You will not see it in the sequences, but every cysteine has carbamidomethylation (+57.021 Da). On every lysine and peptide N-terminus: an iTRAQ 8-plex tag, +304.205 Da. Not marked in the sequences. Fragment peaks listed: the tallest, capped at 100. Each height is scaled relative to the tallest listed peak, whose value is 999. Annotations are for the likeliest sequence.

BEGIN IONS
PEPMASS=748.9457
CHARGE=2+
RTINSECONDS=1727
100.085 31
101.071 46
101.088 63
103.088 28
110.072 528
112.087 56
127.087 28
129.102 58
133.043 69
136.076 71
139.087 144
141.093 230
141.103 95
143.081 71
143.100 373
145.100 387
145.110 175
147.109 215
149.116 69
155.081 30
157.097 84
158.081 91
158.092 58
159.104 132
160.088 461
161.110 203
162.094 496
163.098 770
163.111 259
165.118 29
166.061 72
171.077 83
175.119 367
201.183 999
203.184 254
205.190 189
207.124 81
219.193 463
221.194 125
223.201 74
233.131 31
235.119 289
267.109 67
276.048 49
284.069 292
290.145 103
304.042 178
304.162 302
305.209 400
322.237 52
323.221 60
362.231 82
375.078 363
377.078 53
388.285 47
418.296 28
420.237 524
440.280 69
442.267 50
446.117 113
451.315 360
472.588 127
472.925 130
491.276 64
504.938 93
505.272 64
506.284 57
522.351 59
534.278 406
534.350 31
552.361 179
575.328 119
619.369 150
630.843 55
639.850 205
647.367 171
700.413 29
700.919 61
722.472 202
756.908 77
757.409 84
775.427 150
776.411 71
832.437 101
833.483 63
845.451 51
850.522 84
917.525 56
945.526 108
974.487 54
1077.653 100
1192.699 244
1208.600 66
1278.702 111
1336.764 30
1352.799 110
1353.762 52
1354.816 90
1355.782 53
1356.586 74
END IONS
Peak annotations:
y1 451.315
y2 552.361
y4 722.472
y5 850.522
y7 1077.653
b1 420.237
b2 534.278
b3 647.367
b4 775.427
b5 832.437
b6 945.526
y2-H2O 534.350
b4-H2O 757.409
a2 506.284
a3 619.369
a6 917.525
immonium Q 101.071
intact tag 305.209
Shortlist:
1. DNIQGITK, probability 99%
Precursor mass error: -3.4 ppm
Cleavages seen: 7 of 7
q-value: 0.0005
Neutral mass: 1495.877 Da

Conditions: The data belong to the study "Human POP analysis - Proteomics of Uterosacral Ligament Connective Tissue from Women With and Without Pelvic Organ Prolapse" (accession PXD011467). Sample organism: Homo sapiens. The study looks for proteins that differ in uterosacral ligament connective tissue between women with pelvic organ prolapse and control women. Tissue from four prolapse patients and four controls was labelled with iTRAQ, and the labelled samples were pooled and analysed together; candidates were checked by western blot. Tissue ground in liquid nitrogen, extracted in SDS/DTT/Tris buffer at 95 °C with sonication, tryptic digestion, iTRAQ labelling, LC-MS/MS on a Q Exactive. The sample: material: uterosacral ligament connective tissue. Peptides were generated by digestion with trypsin. The instrument in this experiment was Q Exactive.